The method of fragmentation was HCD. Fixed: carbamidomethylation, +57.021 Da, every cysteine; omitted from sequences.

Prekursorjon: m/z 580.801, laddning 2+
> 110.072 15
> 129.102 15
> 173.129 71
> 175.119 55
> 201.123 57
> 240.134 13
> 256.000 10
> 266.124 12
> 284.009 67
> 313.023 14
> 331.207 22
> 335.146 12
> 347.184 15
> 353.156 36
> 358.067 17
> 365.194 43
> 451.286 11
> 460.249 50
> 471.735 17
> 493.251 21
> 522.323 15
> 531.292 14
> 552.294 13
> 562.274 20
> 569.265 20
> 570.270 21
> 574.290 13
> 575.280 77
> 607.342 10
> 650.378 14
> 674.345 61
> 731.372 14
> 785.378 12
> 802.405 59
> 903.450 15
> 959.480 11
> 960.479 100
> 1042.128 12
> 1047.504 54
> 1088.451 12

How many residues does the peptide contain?
11 amino acid residues.

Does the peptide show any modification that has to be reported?
No, none.

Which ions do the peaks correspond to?
175.119 → y1 +R
331.207 → y3 +GV
460.249 → y4 +E
575.280 → y5 +D
674.345 → y6 +V
802.405 → y7 +Q
903.450 → y8 +T
960.479 → y9 +G
1047.504 → y10 +S
201.123 → b2 +LS
785.378 → y7-17
471.735 → y9-18(2+)
240.134 → b3-18
173.129 → a2

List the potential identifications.
LSGTQVDEGVR (0.99)

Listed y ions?
y1, y3, y4, y5, y6, y7, y8, y9 and y10.

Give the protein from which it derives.
Dihydropyrimidinase-related protein 3 (DPYSL3, Q14195), residues 540 to 550.

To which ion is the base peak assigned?
The ion observed at m/z 960.479 is y9. It represents the last 9 residues (GTQVDEGVR), charge 1+.

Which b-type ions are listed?
b2.